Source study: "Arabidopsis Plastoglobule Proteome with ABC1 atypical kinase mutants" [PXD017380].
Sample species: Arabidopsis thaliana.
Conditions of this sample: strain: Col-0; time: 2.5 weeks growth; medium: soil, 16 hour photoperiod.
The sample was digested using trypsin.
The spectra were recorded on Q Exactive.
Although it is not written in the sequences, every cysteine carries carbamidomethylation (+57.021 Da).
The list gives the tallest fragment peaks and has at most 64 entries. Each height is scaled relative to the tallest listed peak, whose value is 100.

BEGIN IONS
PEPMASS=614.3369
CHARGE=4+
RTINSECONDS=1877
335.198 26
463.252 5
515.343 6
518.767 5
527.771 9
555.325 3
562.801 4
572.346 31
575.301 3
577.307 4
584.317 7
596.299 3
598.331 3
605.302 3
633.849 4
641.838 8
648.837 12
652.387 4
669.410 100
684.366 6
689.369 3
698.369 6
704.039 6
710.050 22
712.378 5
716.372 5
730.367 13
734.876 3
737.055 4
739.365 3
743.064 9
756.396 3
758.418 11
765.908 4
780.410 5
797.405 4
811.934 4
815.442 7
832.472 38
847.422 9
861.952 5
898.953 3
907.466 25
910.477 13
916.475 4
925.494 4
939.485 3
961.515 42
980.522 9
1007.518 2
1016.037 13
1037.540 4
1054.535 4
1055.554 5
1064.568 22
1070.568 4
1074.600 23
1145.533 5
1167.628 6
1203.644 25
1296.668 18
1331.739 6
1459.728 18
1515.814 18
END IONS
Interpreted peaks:
669.410,y6
832.472,y7 +Y
961.515,y8 +E
1074.600,y9 +I
1203.644,y10 +E
1331.739,y11 +K
1515.814,y13 +PS
758.418,y13^2
815.442,y14^2 +N
916.475,y15^2 +W(+15.99)
980.522,y16^2 +K
1016.037,y17^2 +A
1064.568,y18^2 +P
710.050,y18^3
743.064,y19^3 +V
811.934,b14^2
555.325,y5-NH3
652.387,y6-NH3
907.466,y15-H2O^2
1055.554,y18-H2O^2
Proposed sequence: VQVPAKW(+15.99)NPSKEIEYPGQVLR
Match confidence: 75%
Next best: none
Precursor neutral mass: 2453.318 Da